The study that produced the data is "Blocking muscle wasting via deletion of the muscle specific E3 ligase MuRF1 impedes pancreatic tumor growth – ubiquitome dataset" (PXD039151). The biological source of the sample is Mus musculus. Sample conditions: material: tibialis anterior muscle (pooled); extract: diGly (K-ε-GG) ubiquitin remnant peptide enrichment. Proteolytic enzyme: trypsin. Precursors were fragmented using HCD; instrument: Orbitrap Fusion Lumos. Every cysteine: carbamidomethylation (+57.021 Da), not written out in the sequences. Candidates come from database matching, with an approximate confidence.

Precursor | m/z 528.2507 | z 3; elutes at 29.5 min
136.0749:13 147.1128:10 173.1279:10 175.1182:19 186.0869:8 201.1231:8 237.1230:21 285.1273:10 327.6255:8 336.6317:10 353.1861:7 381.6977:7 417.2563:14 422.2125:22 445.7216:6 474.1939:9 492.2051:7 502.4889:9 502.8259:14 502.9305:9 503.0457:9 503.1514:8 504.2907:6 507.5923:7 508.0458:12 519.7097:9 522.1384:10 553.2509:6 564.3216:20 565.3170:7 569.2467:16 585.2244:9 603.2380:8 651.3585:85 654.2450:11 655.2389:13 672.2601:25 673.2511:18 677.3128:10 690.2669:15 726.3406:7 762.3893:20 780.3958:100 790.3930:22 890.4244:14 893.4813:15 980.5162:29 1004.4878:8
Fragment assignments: [(175.12, "y1"), (417.26, "y2"), (564.32, "y3"), (651.36, "y4"), (780.40, "y5"), (893.48, "y6"), (980.52, "y7"), (603.24, "b6"), (690.27, "b7"), (762.39, "y5-18"), (381.70, "y5-18(2+)"), (585.22, "b6-18"), (672.26, "b7-18"), (673.25, "b7-17"), (173.13, "SL-28 internal"), (186.09, "GQ internal"), (201.12, "SL internal")]
Best hit: QDSSGQSLESFK(+114.04)R
P(correct): 90%
Modifications: a diglycine remnant of ubiquitin on K12
Molecular formula: C64H103N21O26
Mass error: -5.1 ppm
Share of listed intensity explained: 55%
Cleavages seen: 7 of 12
Organism: Mus musculus